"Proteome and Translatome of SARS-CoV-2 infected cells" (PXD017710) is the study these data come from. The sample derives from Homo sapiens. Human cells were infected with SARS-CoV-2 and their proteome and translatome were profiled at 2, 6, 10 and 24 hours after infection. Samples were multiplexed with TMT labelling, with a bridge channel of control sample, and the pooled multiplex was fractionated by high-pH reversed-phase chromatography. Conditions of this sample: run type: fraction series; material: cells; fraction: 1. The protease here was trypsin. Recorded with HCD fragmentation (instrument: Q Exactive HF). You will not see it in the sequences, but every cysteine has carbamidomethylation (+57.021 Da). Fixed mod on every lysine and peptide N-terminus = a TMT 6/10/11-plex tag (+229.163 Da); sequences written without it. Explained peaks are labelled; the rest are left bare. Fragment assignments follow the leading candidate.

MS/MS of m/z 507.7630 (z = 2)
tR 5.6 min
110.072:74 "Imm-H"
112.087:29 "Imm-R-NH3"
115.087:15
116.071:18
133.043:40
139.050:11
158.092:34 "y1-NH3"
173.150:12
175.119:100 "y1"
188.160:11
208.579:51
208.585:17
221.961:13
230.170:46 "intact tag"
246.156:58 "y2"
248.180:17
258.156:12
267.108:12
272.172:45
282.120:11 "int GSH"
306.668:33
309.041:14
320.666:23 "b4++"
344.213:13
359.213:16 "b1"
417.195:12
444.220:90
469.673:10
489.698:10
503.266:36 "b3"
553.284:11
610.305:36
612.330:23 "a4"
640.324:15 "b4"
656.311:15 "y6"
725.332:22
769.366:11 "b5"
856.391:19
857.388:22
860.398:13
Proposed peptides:
  EGSHEAR: near certain
Mods: only the fixed ones
Calculated monoisotopic mass: 1013.5093 Da
Precursor error: +2.1 ppm
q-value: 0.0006
From protein: Phenylalanine--tRNA ligase alpha subunit (FARSA, Q9Y285)
Protein positions: 73-79
Protein's organism: Homo sapiens
Observed mass: 1013.511 Da
Residues the ladder does not order: G2-S3